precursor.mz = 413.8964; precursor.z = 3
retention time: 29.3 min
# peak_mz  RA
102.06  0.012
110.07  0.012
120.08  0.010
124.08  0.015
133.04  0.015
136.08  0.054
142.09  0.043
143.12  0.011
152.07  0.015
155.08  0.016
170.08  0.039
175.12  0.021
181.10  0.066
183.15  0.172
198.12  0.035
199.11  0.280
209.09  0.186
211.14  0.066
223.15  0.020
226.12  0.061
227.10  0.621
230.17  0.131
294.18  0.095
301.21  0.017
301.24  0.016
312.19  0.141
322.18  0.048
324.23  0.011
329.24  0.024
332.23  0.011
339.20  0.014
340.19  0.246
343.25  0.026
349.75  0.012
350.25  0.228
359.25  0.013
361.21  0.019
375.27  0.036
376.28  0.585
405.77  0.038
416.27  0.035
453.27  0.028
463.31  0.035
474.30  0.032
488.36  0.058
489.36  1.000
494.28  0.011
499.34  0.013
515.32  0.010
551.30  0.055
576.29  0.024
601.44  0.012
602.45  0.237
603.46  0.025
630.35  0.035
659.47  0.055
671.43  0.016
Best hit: [TMT6plex]-TYGIC[Carbamidomethyl]GAIR
Confidence: strong
Modified residues: a TMT 6/10/11-plex tag on the N-terminus and carbamidomethylation on C5; Calculated monoisotopic mass: 1238.6644 Da; Precursor mass error: +2.4 ppm; Matched intensity: 7%; Bond coverage: 5 of 8; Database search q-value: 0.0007
Annotated peaks: 175.12 = y1 | 416.27 = y4 | 576.29 = y5 | 494.28 = b2 | 551.30 = b3 | 133.04 = imm. C(cam) | 136.08 = imm. Y | 230.17 = intact tag

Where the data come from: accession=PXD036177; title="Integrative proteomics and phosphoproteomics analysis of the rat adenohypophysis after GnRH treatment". Sample: Rattus norvegicus. Digestion was done with trypsin. Mass spectrometer: Q Exactive HF. Fragmentation method: HCD.